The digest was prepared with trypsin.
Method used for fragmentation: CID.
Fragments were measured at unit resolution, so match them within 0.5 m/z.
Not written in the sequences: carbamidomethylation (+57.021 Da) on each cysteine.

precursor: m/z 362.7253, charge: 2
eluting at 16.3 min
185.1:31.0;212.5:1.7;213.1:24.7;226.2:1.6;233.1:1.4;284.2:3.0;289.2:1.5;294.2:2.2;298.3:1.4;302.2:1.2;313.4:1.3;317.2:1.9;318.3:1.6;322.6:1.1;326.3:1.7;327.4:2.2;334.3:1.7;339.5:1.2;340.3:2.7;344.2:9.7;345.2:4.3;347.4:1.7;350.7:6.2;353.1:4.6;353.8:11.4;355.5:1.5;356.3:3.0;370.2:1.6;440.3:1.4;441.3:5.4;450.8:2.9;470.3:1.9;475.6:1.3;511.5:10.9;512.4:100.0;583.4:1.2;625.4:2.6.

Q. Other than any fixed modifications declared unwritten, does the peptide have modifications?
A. Yes, it is modified: a heavy SILAC label on K7.

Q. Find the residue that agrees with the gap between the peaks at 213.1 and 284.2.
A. The match is alanine (A): gap 71.1, residue mass 71.0.

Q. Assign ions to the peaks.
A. 441.3 y4, 512.4 y5, 625.4 y6, 213.1 b2, 284.2 b3, 185.1 a2, 353.8 prec-H2O^2+

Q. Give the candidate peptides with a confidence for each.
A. VIAATNK[Label:13C(6)15N(2)]
Posterior probability: 0.95